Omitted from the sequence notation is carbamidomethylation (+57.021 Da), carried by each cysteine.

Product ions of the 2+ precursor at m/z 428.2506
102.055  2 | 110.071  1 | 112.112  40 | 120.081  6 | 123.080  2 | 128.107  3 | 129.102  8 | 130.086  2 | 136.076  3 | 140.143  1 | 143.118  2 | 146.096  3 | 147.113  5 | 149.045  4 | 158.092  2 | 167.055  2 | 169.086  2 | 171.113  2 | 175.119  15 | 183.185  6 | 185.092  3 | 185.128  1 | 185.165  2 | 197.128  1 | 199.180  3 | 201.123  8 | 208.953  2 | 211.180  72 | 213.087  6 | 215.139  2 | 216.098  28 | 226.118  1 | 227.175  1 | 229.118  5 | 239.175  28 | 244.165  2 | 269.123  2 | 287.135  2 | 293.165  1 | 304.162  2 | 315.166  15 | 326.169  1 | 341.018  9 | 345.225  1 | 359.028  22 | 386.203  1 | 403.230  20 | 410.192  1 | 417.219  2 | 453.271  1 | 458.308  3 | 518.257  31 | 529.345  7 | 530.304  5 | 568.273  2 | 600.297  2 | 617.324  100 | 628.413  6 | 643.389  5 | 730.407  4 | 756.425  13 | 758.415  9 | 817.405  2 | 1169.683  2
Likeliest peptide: (+26)-VLVDVER
How sure: medium
Neutral mass: 854.487 Da
Peak identities:
102.055  2 E immonium | 110.071  1 unassigned | 112.112  40 unassigned | 120.081  6 unassigned | 123.080  2 unassigned | 128.107  3 unassigned | 129.102  8 unassigned | 130.086  2 unassigned | 136.076  3 unassigned | 140.143  1 unassigned | 143.118  2 unassigned | 146.096  3 unassigned | 147.113  5 unassigned | 149.045  4 unassigned | 158.092  2 y(1)-NH3 | 167.055  2 unassigned | 169.086  2 unassigned | 171.113  2 unassigned | 175.119  15 y(1) | 183.185  6 unassigned | 185.092  3 unassigned | 185.128  1 unassigned | 185.165  2 unassigned | 197.128  1 unassigned | 199.180  3 unassigned | 201.123  8 internal-VE-CO | 208.953  2 unassigned | 211.180  72 a(2) | 213.087  6 unassigned | 215.139  2 unassigned | 216.098  28 unassigned | 226.118  1 unassigned | 227.175  1 unassigned | 229.118  5 internal-VE | 239.175  28 b(2) | 244.165  2 unassigned | 269.123  2 unassigned | 287.135  2 y(2)-NH3 | 293.165  1 unassigned | 304.162  2 y(2) | 315.166  15 unassigned | 326.169  1 unassigned | 341.018  9 unassigned | 345.225  1 unassigned | 359.028  22 unassigned | 386.203  1 y(3)-NH3 | 403.230  20 y(3) | 410.192  1 unassigned | 417.219  2 unassigned | 453.271  1 b(4) | 458.308  3 unassigned | 518.257  31 y(4) | 529.345  7 unassigned | 530.304  5 unassigned | 568.273  2 unassigned | 600.297  2 y(5)-NH3 | 617.324  100 y(5) | 628.413  6 unassigned | 643.389  5 unassigned | 730.407  4 y(6) | 756.425  13 unassigned | 758.415  9 unassigned | 817.405  2 unassigned | 1169.683  2 unassigned

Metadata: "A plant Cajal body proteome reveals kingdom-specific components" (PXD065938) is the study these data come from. Sampled organism(s): Nicotiana benthamiana. Sample conditions: material: leaf nuclear fractions and isolated Cajal bodies; extract: fluorescence-activated sorted nuclei and particles, crosslink reversed; method: label-free, Orbitrap Exploris 480, top20 HCD; pooled peak list. Cleaved with trypsin. Processing: isotope clusters collapsed and converted to charge 1; other peaks left as measured.